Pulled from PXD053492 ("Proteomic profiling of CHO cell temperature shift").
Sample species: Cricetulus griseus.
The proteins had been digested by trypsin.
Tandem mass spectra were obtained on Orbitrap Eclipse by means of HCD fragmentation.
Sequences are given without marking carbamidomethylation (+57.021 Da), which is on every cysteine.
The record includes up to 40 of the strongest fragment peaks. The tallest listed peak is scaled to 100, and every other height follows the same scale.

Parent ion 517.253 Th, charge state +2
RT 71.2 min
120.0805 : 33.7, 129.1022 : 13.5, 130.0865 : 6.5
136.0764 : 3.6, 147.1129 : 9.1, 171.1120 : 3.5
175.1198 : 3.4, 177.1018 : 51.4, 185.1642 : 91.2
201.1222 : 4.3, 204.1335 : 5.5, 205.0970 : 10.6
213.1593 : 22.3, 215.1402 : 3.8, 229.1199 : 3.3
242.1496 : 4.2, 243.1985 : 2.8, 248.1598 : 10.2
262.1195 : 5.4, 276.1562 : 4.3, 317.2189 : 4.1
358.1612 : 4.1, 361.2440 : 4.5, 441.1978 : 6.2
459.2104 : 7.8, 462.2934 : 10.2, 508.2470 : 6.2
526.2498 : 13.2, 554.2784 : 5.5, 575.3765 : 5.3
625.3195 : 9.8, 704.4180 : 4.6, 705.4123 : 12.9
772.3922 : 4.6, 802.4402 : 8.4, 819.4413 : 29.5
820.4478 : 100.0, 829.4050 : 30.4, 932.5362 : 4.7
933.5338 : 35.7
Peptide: GFGFVSYEK
Certainty: 99%
Modified residues: none
Monoisotopic mass: 1032.4916 Da
Bonds covered: 6 of 8
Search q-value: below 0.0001
Neutral mass: 1032.491 Da
What each peak is: imm(F) (120.0805), y1-H2O (129.1022), y1-NH3 (130.0865), imm(Y) (136.0764), y1 (147.1129), a2 (177.1018), b2 (205.0970), b3 (262.1195), y2 (276.1562), b5 (508.2470), y4 (526.2498), y5 (625.3195), y6 (772.3922), y7 (829.4050)
Another precursor seems to contribute: VLDELTLTK/2 at m/z 516.30, with b2 (213.1593), y2 (248.1598), y3 (361.2440), y4 (462.2934), y5 (575.3765), y6 (704.4180), y7 (819.4413), y8 (932.5362)